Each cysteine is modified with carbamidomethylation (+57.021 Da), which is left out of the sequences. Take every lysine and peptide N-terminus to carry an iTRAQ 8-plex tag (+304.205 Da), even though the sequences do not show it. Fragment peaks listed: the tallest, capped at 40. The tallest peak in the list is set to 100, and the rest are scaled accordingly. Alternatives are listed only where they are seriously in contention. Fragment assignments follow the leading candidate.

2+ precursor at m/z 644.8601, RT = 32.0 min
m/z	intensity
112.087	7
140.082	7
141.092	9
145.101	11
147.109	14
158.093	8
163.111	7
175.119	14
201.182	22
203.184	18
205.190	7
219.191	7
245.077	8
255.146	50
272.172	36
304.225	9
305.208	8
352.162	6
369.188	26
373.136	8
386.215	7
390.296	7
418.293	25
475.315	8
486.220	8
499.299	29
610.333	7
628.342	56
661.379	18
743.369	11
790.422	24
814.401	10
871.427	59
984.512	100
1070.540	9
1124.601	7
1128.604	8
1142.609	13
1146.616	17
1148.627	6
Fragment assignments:
mz,ion
175.119,y_1
272.172,y_2
386.215,y_3
499.299,y_4
628.342,y_5
743.369,y_6
814.401,y_7
871.427,y_8
418.293,b_1
475.315,b_2
661.379,b_4
790.422,b_5
158.093,y_1-NH3
255.146,y_2-NH3
369.188,y_3-NH3
610.333,y_5-H2O
245.077,internal-DE
373.136,internal-GADE
112.087,immonium R-NH3
Sequence: LGADEINPR (very strong)
Mods: only the fixed ones
Molecular formula: C48[13C]7H93N16[15N]O18
Precursor mass error: -2.6 ppm
Bonds covered: 8 of 8
Measured neutral mass: 1287.706 Da
Order not fixed by the main ion series: none

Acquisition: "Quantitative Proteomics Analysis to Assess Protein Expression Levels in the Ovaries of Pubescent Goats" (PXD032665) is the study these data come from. The sample is from Capra hircus. Experimental condition: strain: Anhui white goat; material: ovary; itraq mix: prepubertal and pubertal ovaries. Proteins were proteolysed with trypsin. The mass spectrometer was Q Exactive HF.